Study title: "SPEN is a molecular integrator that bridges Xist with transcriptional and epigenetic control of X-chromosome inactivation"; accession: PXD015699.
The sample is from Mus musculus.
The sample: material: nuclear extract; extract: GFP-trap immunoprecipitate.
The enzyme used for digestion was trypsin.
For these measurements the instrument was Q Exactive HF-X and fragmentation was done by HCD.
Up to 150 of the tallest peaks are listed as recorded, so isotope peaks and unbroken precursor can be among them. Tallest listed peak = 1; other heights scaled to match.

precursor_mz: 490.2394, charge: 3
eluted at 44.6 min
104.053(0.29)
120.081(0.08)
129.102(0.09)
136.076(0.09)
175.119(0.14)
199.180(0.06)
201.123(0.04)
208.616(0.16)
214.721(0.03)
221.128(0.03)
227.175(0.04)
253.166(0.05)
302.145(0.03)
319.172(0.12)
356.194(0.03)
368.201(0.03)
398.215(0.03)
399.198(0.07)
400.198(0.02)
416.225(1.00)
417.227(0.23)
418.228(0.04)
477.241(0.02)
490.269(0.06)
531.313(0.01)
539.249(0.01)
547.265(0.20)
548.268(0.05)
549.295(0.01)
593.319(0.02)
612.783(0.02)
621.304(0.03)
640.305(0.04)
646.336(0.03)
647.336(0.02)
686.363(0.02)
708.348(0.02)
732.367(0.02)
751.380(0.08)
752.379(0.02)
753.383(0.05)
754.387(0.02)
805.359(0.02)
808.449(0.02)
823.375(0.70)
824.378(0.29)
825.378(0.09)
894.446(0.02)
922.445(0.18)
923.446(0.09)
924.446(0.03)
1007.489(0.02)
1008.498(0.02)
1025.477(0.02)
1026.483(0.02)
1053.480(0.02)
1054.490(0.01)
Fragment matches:
y_1 +R 175.12
y_3 +SG 319.17
y_4 +P 416.23
y_4++ 208.62
y_5 +M 547.27
y_6 +V 646.34
b_6 708.35
b_7 +D 823.38
b_8 +V 922.45
b_9 +M 1053.48
y_3-NH3 302.15
y_4-H2O 398.22
y_4-NH3 399.20
b_2-NH3 253.17
b_7-H2O 805.36
a_8 894.45
imm(M) 104.05
imm(Y) 136.08
y_4-NH3 iso1 400.20
y_4 iso1 417.23
y_4 iso2 418.23
y_5 iso1 548.27
y_6 iso1 647.34
b_7 iso1 824.38
b_7 iso2 825.38
b_8 iso1 923.45
b_8 iso2 924.45
b_9 iso1 1054.49
Putative peptide: LRYGMSDVMPSGR - very strong, 99%
Theoretical neutral mass: 1467.6963 Da
Precursor error: +0.1 ppm
Cleavages seen: 6 of 12
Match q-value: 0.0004